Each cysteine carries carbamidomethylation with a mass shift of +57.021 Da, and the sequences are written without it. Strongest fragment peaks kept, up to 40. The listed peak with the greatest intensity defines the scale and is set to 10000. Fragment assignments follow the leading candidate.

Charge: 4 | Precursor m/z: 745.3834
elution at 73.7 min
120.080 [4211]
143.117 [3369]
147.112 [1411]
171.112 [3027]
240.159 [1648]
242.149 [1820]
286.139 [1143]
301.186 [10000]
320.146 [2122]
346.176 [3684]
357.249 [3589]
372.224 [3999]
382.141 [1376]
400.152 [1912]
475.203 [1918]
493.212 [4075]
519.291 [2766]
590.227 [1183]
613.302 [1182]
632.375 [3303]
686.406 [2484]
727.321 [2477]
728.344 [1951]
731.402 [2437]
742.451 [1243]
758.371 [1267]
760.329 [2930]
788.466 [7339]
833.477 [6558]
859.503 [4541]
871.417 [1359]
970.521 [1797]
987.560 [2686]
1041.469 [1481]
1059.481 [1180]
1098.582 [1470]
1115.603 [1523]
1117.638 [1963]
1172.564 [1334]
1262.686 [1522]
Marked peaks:
120.08  immonium F
143.12  a(2)
147.11  y(1)
171.11  b(2)
242.15  b(3)
301.19  y(3)
372.22  y(4)
519.29  y(5)
632.38  y(6)
760.33  b(8)
788.47  y(8)
859.50  y(9)
987.56  y(10)
1041.47  b(11)-H2O
1059.48  b(11)
1098.58  y(11)-NH3
1172.56  b(12)
1262.69  y(12)
Top candidate: AVAEGANM[Oxidation]PTTIEATELFQQAGVLFAPGK with an M+1 precursor, 99%
Mods: oxidation on M8; Theoretical neutral mass: 2976.4903 Da; Share of listed intensity explained: 54%; Backbone bonds with an ion: 14 of 28; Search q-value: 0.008; Neutral mass: 2977.504 Da (M+1 peak)

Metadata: Digestion of the proteins employed trypsin. Instrument used: LTQ Orbitrap Elite. Fragmentation used: HCD.